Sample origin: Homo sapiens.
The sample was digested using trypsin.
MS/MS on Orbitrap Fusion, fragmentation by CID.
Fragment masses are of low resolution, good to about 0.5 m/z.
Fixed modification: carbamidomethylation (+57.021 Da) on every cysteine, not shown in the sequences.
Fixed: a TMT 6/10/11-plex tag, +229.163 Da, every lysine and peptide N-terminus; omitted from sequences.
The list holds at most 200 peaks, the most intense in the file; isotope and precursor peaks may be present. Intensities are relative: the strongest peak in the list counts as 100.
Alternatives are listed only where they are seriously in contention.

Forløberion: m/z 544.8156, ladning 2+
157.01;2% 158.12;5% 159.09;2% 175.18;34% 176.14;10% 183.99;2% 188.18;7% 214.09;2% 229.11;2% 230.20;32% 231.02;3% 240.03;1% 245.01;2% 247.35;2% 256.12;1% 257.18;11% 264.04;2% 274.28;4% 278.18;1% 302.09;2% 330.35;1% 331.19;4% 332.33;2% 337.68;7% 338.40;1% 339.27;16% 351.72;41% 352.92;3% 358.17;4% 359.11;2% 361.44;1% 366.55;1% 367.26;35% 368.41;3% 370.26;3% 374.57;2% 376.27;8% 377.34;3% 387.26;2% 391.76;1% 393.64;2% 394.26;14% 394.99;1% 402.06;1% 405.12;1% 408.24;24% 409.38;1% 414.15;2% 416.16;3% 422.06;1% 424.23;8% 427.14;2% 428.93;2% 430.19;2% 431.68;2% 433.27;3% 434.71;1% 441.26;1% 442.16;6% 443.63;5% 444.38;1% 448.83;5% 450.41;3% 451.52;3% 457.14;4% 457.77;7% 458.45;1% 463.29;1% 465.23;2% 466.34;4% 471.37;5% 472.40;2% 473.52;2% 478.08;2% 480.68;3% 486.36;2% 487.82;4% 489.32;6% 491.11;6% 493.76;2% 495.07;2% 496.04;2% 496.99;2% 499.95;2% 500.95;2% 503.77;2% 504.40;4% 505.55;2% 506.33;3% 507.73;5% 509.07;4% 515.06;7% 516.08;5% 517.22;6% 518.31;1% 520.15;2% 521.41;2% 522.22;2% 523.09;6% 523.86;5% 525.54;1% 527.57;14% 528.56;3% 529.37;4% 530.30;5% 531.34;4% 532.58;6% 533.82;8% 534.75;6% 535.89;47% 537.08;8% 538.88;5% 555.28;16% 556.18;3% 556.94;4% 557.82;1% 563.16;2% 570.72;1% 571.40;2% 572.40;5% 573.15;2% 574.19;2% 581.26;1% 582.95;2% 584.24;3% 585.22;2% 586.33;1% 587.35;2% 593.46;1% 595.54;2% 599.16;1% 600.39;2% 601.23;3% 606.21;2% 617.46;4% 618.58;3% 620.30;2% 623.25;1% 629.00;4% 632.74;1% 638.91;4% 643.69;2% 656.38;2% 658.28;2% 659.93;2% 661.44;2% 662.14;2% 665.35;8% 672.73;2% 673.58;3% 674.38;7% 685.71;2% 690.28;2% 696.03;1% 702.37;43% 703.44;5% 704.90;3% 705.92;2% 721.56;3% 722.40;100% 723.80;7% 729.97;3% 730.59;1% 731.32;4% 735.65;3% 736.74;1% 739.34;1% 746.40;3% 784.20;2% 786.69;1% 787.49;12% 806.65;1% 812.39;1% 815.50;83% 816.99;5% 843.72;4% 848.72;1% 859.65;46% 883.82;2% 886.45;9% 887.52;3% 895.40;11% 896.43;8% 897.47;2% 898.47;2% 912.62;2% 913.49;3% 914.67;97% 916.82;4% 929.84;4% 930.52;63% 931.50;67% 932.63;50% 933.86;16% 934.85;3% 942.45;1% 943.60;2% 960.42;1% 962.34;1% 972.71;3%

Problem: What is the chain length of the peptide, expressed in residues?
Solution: Peptide length = 7 residues.

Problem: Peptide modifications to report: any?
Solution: Nope.

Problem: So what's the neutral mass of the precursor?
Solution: 1087.617 Da [(m/z − 1.00728) × 2].

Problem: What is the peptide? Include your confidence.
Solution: HGMFLVR - fairly high, 95%

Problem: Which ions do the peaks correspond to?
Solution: 175.18 is y1, 274.28 is y2, 387.26 is y3, 722.40 is y6, 367.26 is b1, 424.23 is b2, 555.28 is b3, 702.37 is b4, 351.72 is b4++, 815.50 is b5, 408.24 is b5++, 914.67 is b6, 158.12 is y1-NH3, 257.18 is y2-NH3, 370.26 is y3-NH3, 339.27 is a1, 787.49 is a5, 535.89 is precursor-H2O++, 368.41 is b1 13C, 556.18 is b3 13C, 703.44 is b4 13C

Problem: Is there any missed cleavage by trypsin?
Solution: The peptide contains none.

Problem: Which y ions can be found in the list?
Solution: y1, y2, y3 and y6.